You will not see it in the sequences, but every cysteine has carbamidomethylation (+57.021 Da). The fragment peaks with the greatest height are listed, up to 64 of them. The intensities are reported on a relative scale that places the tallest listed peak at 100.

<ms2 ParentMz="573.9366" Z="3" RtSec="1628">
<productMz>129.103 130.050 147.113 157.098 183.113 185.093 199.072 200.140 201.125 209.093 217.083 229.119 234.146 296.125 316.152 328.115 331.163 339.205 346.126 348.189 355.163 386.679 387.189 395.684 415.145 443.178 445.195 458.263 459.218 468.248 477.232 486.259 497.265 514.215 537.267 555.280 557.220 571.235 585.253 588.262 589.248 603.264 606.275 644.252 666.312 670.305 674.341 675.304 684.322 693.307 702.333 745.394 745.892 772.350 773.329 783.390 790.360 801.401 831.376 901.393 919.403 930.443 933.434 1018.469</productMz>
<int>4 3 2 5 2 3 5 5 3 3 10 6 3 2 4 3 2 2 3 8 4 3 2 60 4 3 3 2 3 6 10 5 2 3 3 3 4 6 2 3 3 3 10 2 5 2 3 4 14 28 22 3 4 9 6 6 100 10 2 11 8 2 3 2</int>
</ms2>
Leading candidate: VGLSESEVEPSEENSK, probability 99%
Modified residues: none
Chemical formula: C70H114N18O32
Calculated monoisotopic mass: 1718.7847 Da
Precursor error: +1.9 ppm
Explained intensity: 87%
Observed mass: 1718.788 Da
Residues the ladder does not order: V1-G2, L3-E5, S6-E7
Identified fragments: 790.360 y7 | 395.684 y7(2+) | 693.307 y6 | 702.333 b7 | 684.322 b7-H2O | 901.393 y8-H2O | 606.275 y5 | 801.401 b8 | 217.083 internal-SE | 477.232 y4 | 772.350 y7-H2O | 919.403 y8 | 348.189 y3 | 229.119 internal-EV | 773.329 y7-NH3 | 783.390 b8-H2O | 468.248 b5-H2O | 486.259 b5 | 199.072 internal-SE-H2O | 157.098 b2 | 316.152 internal-SEV | 129.103 a2 | 557.220 internal-PSEEN | 234.146 y2 | 674.341 a7 | 201.125 internal-LS | 185.093 internal-PS | 589.248 y5-NH3 | 443.178 internal-EPSE | 588.262 y5-H2O | 445.195 internal-ESEV | 346.126 internal-ESE | 555.280 b6-H2O | 386.679 y7-H2O(2+) | 459.218 y4-H2O | 328.115 internal-ESE-H2O | 339.205 b4-H2O | 183.113 internal-LS-H2O | 644.252 internal-PSEENS | 147.113 y1 | 930.443 b9 | 387.189 internal-GLSE | 458.263 a5 | 331.163 y3-NH3 | 1018.469 y9

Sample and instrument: Species: Homo sapiens. Proteolysis: trypsin. Fragmentation was done with HCD.